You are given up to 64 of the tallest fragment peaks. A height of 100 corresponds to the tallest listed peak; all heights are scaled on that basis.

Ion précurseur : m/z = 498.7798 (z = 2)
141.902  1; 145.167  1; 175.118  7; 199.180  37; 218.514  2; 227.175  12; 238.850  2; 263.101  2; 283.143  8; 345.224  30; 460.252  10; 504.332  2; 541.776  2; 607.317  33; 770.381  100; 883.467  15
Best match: LLYFDGLR
Match confidence: 0.99
Formula: C48H73N11O12 | Precursor error: +1.0 ppm | Share of listed intensity explained: 93% | Backbone bonds with an ion: 6 of 7 | Species: Homo sapiens | Observed mass: 995.545 Da
Labelled peaks: 175.118 is y1; 345.224 is y3; 460.252 is y4; 607.317 is y5; 770.381 is y6; 883.467 is y7; 227.175 is b2; 199.180 is a2; 263.101 is internal-FD

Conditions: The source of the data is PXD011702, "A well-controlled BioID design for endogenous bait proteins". The sample was sourced from Homo sapiens. Conditions of this sample: strain: HCT116; material: cells; treatment: doxorubicin and biotin; dose: doxorubicin 1 µM; biotin 50 µM; time: 24 h; medium: McCoy's 5A with dialyzed FBS; extract: streptavidin enrichment of biotinylated proteins. Digest: trypsin. The measurements were made on Q Exactive. Fragment m/z values are singly charged equivalents where a charge could be assigned, and as recorded otherwise.